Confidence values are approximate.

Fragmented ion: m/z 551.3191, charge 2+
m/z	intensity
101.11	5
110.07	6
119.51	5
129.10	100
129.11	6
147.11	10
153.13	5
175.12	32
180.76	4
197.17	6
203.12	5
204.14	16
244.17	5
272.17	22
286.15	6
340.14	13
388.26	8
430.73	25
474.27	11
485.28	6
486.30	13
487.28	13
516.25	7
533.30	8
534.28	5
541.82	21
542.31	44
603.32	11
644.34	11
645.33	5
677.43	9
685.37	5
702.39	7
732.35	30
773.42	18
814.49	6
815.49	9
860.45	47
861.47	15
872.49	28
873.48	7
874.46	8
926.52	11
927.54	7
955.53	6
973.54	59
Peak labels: {"y1": 175.12, "y4": 474.27, "y6": 732.35, "y7": 860.45, "y7^2": 430.73, "y8": 973.54, "y2-18": 286.15, "y8-18": 955.53, "a1": 101.11, "immonium R": 129.11}
ID: KLKEEIGER
Confidence: 99%
Elemental formula: C47H84N14O16; Calculated monoisotopic mass: 1100.6190 Da; Precursor mass error: +4.2 ppm; Cleavages seen: 5 of 8; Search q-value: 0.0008; Measured neutral mass: 1100.624 Da; Order not shown by the fragments: I6-E8

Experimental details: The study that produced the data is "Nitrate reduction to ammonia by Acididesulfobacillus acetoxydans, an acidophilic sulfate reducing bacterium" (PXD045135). Species sampled: Acididesulfobacillus acetoxydans. Sample conditions: strain: DSM 29876; material: cells; medium: anoxic basal medium with glycerol and yeast extract; time: mid-exponential phase; treatment: nitrate as electron acceptor (20 mM nitrate). Proteins were proteolysed with trypsin. The fragmentation method was HCD, and the measurements were made on Orbitrap Exploris 480.